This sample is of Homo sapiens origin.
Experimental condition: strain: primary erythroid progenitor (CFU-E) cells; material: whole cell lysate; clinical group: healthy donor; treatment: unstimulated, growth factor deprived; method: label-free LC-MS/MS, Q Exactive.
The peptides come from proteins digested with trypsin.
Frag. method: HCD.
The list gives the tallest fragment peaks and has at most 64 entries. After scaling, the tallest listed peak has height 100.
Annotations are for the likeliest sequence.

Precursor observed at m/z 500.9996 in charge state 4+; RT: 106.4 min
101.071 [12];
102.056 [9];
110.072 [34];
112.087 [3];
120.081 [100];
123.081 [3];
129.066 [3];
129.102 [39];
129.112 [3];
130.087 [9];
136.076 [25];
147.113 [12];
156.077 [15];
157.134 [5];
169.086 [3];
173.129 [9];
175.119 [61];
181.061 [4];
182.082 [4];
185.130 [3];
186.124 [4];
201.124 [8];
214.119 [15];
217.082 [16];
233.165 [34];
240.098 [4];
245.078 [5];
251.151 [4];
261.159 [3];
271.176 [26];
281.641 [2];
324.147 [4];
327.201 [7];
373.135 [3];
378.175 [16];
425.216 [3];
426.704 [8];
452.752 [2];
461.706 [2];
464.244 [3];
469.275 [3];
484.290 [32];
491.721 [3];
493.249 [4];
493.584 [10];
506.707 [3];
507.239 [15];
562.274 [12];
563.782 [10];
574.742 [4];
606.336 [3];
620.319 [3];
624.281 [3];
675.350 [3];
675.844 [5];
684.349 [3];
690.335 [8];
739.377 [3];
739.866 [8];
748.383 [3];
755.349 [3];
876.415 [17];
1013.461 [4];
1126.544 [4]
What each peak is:
  101.07 immonium Q
  102.06 immonium E
  110.07 immonium H
  112.09 immonium R-NH3
  120.08 immonium F
  129.11 immonium R
  136.08 immonium Y
  175.12 y1
  217.08 internal DE-CO
  233.17 a2
  245.08 internal DE
  251.15 internal LH
  261.16 b2
  281.64 y4²⁺
  324.15 internal HW
  373.14 internal DEQ
  425.22 y3
  507.24 y7²⁺
  562.27 y4
  563.78 y8²⁺
  620.32 y9²⁺
  675.35 y10-H2O²⁺
  675.84 y10-NH3²⁺
  684.35 y10²⁺
  690.34 y5
  739.38 y11-H2O²⁺
  739.87 y11-NH3²⁺
  748.38 y11²⁺
  876.42 y6
  1013.46 y7
  1126.54 y8
Interpretation: FIDEQQILHWQHYSR via the M+1 peak
Certainty: 0.90
Modifications: none
Matched intensity: 61%
Taxon: Homo sapiens
Order taken from the database: F1-I2, D3-E4, Y13-S14